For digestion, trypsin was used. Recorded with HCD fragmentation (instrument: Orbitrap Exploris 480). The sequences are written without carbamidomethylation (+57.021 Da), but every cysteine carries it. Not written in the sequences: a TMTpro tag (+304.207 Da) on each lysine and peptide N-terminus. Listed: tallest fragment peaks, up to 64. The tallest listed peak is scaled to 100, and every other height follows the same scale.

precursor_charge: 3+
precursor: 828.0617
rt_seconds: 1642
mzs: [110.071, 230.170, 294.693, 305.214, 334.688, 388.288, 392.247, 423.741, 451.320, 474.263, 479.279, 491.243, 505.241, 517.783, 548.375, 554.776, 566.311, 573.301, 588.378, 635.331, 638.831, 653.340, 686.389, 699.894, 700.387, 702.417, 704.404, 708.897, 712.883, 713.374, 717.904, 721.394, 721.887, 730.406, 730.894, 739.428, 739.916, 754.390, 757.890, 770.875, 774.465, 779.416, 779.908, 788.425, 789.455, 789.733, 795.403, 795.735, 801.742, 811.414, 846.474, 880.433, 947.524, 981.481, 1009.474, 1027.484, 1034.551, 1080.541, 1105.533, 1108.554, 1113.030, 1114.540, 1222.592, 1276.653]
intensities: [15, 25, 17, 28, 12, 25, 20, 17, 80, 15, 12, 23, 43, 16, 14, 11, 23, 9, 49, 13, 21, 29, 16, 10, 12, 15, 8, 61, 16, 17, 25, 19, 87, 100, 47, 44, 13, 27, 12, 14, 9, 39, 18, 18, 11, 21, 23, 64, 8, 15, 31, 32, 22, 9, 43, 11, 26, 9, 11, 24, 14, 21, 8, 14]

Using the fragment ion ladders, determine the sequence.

From precursor m/z 828.0617 and charge 3+, the neutral mass comes to 2481.163 Da.

Take water plus a proton (19.018) as the start and read the y series from the C-terminus:
y1 451.320: +432.302 = K(+304.21)
y2 588.378: +137.058 = H
y3 702.417: +114.039 = N
y4 789.455: +87.038 = S
y5 846.474: +57.019 = G
y6 947.524: +101.050 = T
y7 1034.551: +87.027 = S
y? 1276.653: +242.102 = possibly N + Q
Last y -> MH+ (whole peptide): 1205.52 = residues not identified by this step

The b series goes from the N-terminus, and its starting value is a proton (1.007):
b1 392.247: +391.240 = S with the terminal +304.21
b2 479.279: +87.032 = S
b3 566.311: +87.032 = S
b4 653.340: +87.029 = S
b5 754.390: +101.050 = T
b6 811.414: +57.024 = G

Between the cleavages of b 811.414 and y 1276.653, by the precursor mass: 395.11 = residues not identified by this step

These steps get as far as SSSSTG[395.11][242.102]STGSNHK, leaving the gaps open.

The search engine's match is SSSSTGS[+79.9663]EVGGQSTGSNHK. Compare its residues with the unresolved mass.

- S[+79.9663]EV: calculated 395.109, observed 395.11
- GGQ: calculated 242.102, observed 242.102
Peptide mass: 2481.163 Da (calculated).

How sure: high, 99%
What each peak is:
ion	m/z
immonium H	110.07
y2++	294.69
cleaved tag	305.21
b1	392.25
y5++	423.74
y1	451.32
y6++	474.26
b2	479.28
y7++	517.78
b3	566.31
y8-NH3++	573.30
y2	588.38
b4-H2O	635.33
y10++	638.83
b4	653.34
y3	702.42
b5	754.39
y4	789.46
parent-H3PO4+++	795.40
parent-H3PO4+++ M+1	795.74
b6	811.41
y5	846.47
b7-H3PO4	880.43
y6	947.52
b8-H3PO4	1009.47
y7	1034.55
b9-H3PO4	1108.55
b11-H3PO4	1222.59
y10	1276.65